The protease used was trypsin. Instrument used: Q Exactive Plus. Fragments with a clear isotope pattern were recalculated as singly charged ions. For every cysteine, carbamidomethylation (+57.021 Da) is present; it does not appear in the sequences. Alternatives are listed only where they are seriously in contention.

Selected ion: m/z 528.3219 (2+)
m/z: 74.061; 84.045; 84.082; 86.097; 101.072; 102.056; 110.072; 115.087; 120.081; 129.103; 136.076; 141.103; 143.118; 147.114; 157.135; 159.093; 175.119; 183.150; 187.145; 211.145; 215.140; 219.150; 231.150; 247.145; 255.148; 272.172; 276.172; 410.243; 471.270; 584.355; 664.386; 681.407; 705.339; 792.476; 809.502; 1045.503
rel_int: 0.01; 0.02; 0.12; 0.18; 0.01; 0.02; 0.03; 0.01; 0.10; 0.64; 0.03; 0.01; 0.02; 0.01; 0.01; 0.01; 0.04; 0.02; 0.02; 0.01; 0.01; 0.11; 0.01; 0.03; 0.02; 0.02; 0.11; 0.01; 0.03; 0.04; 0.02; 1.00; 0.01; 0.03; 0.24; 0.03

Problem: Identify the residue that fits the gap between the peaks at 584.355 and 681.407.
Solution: A residue mass of 97.053, that of proline (P), matches the observed gap of 97.052.

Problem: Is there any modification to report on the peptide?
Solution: No modifications to list.

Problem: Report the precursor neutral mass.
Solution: From (m/z − 1.00728) × 2 we get 1054.629 Da.

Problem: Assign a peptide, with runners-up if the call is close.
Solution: VFKPIAQPR
Chance of being right: 0.99

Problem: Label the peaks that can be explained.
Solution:
- 84.045: Q-NH3 immonium
- 84.082: K-NH3 immonium
- 86.097: L/I immonium
- 101.072: Q immonium
- 120.081: F immonium
- 175.119: y1
- 183.150: internal PI-CO
- 211.145: internal PI
- 219.150: a2
- 247.145: b2
- 255.148: y2-NH3
- 272.172: y2
- 276.172: internal FK
- 410.243: internal PIAQ
- 471.270: y4
- 584.355: y5
- 664.386: y6-NH3
- 681.407: y6
- 792.476: y7-NH3
- 809.502: y7

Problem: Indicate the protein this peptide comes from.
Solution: Phosphate acetyltransferase (DN595_02365, A0AB37VNK8), residues 36 to 44 (shared; other genes: 7).

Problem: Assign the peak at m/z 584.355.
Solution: mz=584.355; ion=y5; description=the last 5 residues (IAQPR), charge 1+

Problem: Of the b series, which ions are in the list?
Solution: b2.

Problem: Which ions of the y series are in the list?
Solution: y1, y2, y4, y5, y6 and y7.